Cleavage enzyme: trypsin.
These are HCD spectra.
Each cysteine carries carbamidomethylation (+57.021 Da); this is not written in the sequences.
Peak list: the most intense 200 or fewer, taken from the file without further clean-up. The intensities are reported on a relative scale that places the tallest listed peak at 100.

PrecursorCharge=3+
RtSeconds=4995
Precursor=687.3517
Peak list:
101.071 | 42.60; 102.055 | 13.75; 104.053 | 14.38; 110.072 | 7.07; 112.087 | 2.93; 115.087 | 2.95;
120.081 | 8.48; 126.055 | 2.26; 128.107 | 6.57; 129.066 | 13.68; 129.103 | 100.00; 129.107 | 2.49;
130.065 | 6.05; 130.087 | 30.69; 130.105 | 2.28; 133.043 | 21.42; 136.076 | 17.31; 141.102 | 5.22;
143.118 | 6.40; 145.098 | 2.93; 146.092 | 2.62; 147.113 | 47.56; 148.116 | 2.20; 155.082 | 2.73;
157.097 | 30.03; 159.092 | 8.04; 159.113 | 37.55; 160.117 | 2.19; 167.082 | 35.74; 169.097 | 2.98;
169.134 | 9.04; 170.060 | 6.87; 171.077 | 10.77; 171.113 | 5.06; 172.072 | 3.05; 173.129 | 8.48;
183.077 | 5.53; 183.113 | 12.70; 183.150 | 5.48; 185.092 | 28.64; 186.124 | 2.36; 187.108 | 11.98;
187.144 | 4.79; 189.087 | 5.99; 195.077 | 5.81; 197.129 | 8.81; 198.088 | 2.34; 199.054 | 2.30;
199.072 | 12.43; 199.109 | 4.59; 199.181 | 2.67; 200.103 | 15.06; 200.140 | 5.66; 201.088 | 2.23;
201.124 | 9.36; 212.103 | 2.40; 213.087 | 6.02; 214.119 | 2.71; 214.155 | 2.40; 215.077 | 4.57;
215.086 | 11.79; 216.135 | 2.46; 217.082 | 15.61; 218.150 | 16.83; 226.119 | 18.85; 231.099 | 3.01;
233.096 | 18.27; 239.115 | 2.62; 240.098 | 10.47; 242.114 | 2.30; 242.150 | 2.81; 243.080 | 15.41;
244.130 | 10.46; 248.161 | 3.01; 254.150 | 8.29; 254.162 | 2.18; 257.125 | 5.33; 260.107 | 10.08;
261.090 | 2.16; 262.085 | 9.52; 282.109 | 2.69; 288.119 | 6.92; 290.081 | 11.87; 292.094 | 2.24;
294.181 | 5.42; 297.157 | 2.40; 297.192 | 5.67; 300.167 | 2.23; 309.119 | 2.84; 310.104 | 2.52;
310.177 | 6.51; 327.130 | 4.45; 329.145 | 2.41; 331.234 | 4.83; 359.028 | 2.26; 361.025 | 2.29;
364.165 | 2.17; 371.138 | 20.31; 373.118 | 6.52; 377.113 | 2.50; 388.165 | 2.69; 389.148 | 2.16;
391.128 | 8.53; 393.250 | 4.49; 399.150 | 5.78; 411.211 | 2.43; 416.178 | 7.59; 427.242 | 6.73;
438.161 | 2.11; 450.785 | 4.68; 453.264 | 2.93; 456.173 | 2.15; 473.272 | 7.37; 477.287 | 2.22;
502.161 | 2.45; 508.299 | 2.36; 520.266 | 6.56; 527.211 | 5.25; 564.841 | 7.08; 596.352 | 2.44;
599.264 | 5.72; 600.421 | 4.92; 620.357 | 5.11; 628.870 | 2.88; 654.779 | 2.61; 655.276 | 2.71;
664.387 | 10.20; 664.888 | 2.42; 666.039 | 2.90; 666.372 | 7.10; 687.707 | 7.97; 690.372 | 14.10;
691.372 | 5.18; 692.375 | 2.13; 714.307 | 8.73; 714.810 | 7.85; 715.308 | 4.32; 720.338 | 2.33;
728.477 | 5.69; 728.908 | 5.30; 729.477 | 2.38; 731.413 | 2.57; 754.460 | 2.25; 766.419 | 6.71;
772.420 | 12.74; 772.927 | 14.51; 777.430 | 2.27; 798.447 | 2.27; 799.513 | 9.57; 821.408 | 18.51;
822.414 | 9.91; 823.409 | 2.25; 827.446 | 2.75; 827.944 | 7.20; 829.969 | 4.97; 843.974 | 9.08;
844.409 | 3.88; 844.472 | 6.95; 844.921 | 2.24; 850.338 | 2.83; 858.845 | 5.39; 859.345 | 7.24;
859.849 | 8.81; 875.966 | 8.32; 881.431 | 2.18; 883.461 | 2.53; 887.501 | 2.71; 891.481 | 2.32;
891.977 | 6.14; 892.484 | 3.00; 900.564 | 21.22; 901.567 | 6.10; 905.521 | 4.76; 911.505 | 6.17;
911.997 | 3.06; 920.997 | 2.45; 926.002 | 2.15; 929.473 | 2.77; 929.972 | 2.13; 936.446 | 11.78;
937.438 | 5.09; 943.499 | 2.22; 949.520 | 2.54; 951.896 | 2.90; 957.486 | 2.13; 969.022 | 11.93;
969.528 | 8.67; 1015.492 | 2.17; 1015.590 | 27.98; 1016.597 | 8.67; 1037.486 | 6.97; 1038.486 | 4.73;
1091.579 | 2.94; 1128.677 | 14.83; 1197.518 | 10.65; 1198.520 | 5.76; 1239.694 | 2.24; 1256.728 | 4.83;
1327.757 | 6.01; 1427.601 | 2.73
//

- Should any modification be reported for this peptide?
  The answer is no.

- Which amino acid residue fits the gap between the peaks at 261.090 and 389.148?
  It works out to 128.058, which fits glutamine (Q) (residue mass 128.059).

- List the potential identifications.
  {"EMQQSEAQIDTAQRLLAK": "99%"}

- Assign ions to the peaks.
  Q immonium 101.071, a1 102.055, M immonium 104.053, R-NH3 immonium 112.087, y1-H2O 129.103, y1-NH3 130.087, y1 147.113, y1 iso1 148.116, y2-H2O 200.140, y2-NH3 201.124, y2 218.150, a2 233.096, b2-H2O 243.080, b2 261.090, internal-SEA 288.119, internal-EAQ 329.145, y3 331.234, b3-H2O 371.138, internal-MQQ 388.165, b3 389.148, internal-QSEA 416.178, y8^2+ 450.785, y9^2+ 508.299, y10^2+ 564.841, y5 600.421, y11-NH3^2+ 620.357, y11^2+ 628.870, y12^2+ 664.387, y12^2+ iso1 664.888, y6 728.477, y13^2+ 728.908, y6 iso1 729.477, y14^2+ 772.420, y14^2+ iso1 772.927, y7 799.513, y15-H2O^2+ 827.446, y15-NH3^2+ 827.944, y16-H2O^2+ 891.481, y16-NH3^2+ 891.977, y16-NH3^2+ iso1 892.484, y8 900.564, y8 iso1 901.567, b17^2+ 957.486, y9 1015.590, y9 iso1 1016.597, y10 1128.677, y11-NH3 1239.694, y11 1256.728, y12 1327.757
Probably mixed in: GVSVCETECTDMGLRCGK (3+, m/z 686.96): b2 157.097, b3 244.130, y3 364.165, y4 520.266, y6 690.372, y7 821.408, y9 1037.486, y10 1197.518, y12 1427.601